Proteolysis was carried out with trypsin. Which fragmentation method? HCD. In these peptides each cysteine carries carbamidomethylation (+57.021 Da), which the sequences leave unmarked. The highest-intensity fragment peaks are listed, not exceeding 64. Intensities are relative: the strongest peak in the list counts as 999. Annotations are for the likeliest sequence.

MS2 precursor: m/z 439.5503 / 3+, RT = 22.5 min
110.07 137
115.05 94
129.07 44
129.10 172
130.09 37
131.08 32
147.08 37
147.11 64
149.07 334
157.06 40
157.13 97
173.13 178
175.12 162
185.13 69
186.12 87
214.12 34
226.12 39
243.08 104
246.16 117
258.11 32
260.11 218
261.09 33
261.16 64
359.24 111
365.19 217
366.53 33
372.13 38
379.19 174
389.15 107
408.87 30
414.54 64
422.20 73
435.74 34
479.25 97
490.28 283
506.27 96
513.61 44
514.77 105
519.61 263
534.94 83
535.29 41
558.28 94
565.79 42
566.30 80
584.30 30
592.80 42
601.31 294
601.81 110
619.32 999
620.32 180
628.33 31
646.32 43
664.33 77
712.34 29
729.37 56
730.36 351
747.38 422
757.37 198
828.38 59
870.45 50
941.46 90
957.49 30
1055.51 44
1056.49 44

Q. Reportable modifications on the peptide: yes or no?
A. No reportable modification.

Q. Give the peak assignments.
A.
m/z 175.12: y1
m/z 506.27: y4
m/z 620.32: y5
m/z 757.37: y6
m/z 379.19: y6²⁺
m/z 870.45: y7
m/z 435.74: y7²⁺
m/z 957.49: y8
m/z 479.25: y8²⁺
m/z 514.77: y9²⁺
m/z 558.28: y10²⁺
m/z 601.81: y11²⁺
m/z 115.05: b2
m/z 592.80: y11-H2O²⁺
m/z 110.07: imm H

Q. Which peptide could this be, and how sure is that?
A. GGSSASLHNSLMR [0.99]
Likely co-fragmented peptide: MQEMIAR (2+, m/z 439.71): y2 246.16, b2 260.11, y3 359.24, b3 389.15, y4 490.28, y5 619.32, y6 747.38